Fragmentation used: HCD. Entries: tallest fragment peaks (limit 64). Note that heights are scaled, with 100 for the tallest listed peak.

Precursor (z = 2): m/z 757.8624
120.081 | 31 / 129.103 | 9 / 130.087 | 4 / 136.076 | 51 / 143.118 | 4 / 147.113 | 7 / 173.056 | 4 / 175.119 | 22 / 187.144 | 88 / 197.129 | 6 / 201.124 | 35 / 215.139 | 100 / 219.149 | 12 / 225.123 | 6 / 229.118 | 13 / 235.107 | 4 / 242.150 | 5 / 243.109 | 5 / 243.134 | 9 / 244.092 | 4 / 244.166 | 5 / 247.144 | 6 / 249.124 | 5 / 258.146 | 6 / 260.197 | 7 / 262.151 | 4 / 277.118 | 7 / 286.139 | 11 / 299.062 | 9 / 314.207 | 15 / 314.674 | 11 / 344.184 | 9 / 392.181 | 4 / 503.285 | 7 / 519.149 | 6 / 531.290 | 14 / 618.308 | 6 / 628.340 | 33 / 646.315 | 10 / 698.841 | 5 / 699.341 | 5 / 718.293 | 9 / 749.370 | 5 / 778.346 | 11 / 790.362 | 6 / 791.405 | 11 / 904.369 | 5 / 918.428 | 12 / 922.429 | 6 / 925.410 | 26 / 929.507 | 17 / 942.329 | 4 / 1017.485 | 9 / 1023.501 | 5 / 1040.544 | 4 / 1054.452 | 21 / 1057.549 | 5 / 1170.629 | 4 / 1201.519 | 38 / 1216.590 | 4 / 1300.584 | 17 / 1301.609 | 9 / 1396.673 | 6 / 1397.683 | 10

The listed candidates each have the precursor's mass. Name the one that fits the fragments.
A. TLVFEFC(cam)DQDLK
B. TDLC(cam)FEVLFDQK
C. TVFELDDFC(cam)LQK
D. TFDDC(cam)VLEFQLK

TLVFEFC(cam)DQDLK, candidate A.

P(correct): 99%
Labelled peaks: 147.113 -> y1 +K | 260.197 -> y2 +L | 503.285 -> y4 +QD | 618.308 -> y5 +D | 778.346 -> y6 +C(cam) | 925.410 -> y7 +F | 1054.452 -> y8 +E | 1201.519 -> y9 +F | 1300.584 -> y10 +V | 215.139 -> b2 +TL | 314.207 -> b3 +V | 129.103 -> y1-H2O | 130.087 -> y1-NH3 | 197.129 -> b2-H2O | 187.144 -> a2 | 201.124 -> internal DL-CO | 219.149 -> internal VF-CO | 229.118 -> internal DL | 244.092 -> internal DQ | 247.144 -> internal VF | 249.124 -> internal FE-CO | 277.118 -> internal FE | 519.149 -> internal C(cam)DQD | 120.081 -> F immonium